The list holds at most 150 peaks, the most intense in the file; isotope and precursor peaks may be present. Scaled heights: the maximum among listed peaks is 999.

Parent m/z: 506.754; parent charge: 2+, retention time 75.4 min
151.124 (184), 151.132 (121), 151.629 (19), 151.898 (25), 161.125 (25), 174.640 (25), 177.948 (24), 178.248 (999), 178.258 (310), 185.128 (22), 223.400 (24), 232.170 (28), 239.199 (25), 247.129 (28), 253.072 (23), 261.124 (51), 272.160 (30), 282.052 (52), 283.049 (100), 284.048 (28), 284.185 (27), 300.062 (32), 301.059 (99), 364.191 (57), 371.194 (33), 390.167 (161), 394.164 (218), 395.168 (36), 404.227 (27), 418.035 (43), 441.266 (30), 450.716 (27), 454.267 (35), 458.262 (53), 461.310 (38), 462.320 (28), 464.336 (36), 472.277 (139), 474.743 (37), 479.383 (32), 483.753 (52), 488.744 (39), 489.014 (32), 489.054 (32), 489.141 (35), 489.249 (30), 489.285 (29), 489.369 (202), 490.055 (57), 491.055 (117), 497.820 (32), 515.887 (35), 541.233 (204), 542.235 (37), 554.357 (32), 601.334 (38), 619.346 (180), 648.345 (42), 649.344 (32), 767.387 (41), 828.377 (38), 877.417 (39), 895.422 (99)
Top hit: ALSSLFM[+15.9949]EV - 99%
Modifications: oxidation on M7 | Elemental formula: C45H73N9O15S | Theoretical neutral mass: 1011.4947 Da | Explained intensity: 24% | Bond coverage: 6 of 8 | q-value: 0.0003 | Source protein: Ectopic P granules protein 5 homolog (EPG5, Q9HCE0) | Organism: Homo sapiens | Order taken from the database: A1-L2, S4-L5
Peak annotations:
y2+	247.129
y3+	394.164
y4+	541.233
y7+	828.377
b2+	185.128
b3+	272.160
b5+	472.277
b6+	619.346
b8+	895.422
b5-H2O+	454.267
b6-H2O+	601.334
b8-H2O+	877.417
y3+ iso1	395.168
y4+ iso1	542.235

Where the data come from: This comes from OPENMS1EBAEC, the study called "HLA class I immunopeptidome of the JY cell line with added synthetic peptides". The sample originates from Homo sapiens. Conditions of this sample: strain: JY cell line. Measurement was carried out with no protease digestion. Which fragmentation method? CID.